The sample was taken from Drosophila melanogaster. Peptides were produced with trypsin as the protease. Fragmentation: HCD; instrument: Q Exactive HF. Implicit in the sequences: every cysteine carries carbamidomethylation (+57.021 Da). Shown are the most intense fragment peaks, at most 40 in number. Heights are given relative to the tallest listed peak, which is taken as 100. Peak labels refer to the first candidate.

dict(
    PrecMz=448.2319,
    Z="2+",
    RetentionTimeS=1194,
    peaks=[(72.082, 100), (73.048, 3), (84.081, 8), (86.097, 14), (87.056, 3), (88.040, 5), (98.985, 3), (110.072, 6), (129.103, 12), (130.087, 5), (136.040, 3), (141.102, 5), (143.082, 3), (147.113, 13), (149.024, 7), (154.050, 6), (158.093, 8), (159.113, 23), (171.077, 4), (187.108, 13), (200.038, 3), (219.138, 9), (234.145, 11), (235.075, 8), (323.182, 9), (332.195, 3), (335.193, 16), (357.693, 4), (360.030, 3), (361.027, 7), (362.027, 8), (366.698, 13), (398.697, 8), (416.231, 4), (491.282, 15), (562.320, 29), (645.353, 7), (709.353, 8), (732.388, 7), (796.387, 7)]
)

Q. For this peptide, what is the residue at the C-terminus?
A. K, lysine.

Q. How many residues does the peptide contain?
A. The peptide is 9 residues long.

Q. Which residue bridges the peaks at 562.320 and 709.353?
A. The residue matching the gap of 147.033 is methionine (M) with oxidation, residue mass 147.035.

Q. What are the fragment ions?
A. 147.11 -> y1 +K, 234.15 -> y2 +S, 335.19 -> y3 +T, 491.28 -> y5 +GV, 562.32 -> y6 +A, 709.35 -> y7 +M(ox), 796.39 -> y8 +S, 398.70 -> y8++, 187.11 -> b2 +VS, 129.10 -> y1-H2O, 130.09 -> y1-NH3, 645.35 -> y7-CH4SO, 732.39 -> y8-CH4SO, 366.70 -> y8-CH4SO++, 159.11 -> a2, 416.23 -> parent-CH4SO++, 235.08 -> internal-SM(ox), 72.08 -> imm. V, 84.08 -> imm. K-NH3

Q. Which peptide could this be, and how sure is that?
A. VSM(ox)AGVTSK [very strong]

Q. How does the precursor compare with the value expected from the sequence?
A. Calculation gives m/z 448.2313, hence an error of +1.3 ppm.

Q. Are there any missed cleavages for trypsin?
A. None were missed.

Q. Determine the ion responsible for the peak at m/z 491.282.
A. Peak m/z 491.282 -> y5: the last 5 residues (GVTSK), charge 1+.

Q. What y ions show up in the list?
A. y1, y2, y3, y5, y6, y7 and y8.